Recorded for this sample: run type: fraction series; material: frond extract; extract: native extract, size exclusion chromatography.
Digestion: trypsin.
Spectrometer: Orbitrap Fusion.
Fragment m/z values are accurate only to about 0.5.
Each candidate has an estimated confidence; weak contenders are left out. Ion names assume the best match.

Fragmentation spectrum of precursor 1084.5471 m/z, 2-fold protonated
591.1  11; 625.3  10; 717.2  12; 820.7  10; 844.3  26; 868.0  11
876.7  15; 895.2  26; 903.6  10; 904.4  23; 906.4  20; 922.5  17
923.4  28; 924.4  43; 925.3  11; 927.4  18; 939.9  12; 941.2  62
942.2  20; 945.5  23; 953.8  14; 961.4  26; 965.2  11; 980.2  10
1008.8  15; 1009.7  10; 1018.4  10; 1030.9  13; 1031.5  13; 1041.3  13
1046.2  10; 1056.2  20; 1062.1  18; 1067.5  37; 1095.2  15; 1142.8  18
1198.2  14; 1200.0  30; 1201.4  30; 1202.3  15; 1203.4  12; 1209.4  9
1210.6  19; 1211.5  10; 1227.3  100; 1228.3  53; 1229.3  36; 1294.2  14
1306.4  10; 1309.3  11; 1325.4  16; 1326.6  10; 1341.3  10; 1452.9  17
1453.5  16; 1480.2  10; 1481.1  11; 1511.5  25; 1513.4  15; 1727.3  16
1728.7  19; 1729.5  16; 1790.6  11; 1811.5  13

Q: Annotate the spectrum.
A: 820.7 is y16++; 844.3 is y8+; 923.4 is b10-H2O+; 924.4 is b10-NH3+; 925.3 is b10-NH3+ isotope; 941.2 is b10+; 942.2 is b10+ isotope; 945.5 is y9+; 1095.2 is b12+; 1209.4 is y12-H2O+; 1227.3 is y12+; 1228.3 is y12+ isotope; 1306.4 is b14-H2O+; 1511.5 is y15+

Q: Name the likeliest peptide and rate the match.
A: GGQVVSEGNLPGQTKPSAVVED [confident]

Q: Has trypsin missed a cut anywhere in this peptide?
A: None.

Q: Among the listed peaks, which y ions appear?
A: y8, y9, y12, y15 and y16.

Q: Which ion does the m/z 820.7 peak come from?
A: The identity of the m/z 820.7 peak is y16++: the last 16 residues (EGNLPGQTKPSAVVED), charge 2+.

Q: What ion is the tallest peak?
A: The signal at m/z 1227.3 is annotated y12+: the last 12 residues (PGQTKPSAVVED), charge 1+.